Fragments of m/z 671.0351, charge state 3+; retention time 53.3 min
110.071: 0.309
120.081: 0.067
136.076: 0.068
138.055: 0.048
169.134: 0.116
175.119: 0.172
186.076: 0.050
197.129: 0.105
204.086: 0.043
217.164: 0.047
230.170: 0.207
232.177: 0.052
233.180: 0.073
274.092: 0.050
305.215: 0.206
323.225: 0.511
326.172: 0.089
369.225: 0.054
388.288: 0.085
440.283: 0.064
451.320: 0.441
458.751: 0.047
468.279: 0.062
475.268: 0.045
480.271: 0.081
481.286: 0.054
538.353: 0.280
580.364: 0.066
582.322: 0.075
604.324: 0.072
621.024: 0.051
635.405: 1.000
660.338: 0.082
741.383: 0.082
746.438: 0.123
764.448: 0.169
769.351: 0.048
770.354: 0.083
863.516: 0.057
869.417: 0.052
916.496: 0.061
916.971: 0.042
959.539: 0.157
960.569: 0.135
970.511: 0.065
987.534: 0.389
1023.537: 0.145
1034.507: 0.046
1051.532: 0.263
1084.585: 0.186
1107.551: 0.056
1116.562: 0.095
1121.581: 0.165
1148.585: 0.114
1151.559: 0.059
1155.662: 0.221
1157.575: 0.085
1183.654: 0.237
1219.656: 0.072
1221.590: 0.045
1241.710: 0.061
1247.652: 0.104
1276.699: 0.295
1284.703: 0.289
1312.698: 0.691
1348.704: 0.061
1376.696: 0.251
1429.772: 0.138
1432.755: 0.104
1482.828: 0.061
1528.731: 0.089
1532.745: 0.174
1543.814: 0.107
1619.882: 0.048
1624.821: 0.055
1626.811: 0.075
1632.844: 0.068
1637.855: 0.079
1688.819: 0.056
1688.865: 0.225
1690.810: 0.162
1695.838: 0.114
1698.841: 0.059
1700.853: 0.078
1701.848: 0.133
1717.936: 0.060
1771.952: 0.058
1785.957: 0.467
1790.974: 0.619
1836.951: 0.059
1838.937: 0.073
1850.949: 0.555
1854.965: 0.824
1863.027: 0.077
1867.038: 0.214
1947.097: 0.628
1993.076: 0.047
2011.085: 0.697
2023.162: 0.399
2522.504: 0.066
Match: (+304.21)-RM(+15.99)EWGAPVEPSK(+304.21)
Certainty: almost certain
Elemental formula: C77[13C]14H145N19[15N]4O25S | Monoisotopic mass: 2010.0854 Da | Precursor error: -0.9 ppm | Backbone bonds with an ion: 6 of 11 | From protein: G1 to S phase transition 2 (Gspt2, A0A096MJE3) | Protein positions: 109-120 | Neutral mass: 2010.083 Da | Stretches of unproven order: R1-A6
Ion assignments:
451.32 → y1
538.35 → y2
635.41 → y3
764.45 → y4
863.52 → y5
960.57 → y6
1051.53 → b6
1148.59 → b7
1247.65 → b8
1376.70 → b9
746.44 → y4-H2O
916.50 → b5-CH4SO
987.53 → b6-CH4SO
1034.51 → b6-NH3
1084.59 → b7-CH4SO
1183.65 → b8-CH4SO
1312.70 → b9-CH4SO
1023.54 → a6
1219.66 → a8
1348.70 → a9
2011.09 → precursor
305.22 → whole tag

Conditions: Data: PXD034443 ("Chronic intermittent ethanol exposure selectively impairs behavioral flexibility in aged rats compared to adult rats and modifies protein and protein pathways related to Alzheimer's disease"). The sample was sourced from Rattus norvegicus. Conditions of this sample: material: hippocampus; time: young adult (8 weeks old at start); tmt mix: ethanol gavage and water gavage rats; fraction: 1. Proteins were proteolysed with trypsin. Acquisition was done on Q Exactive HF.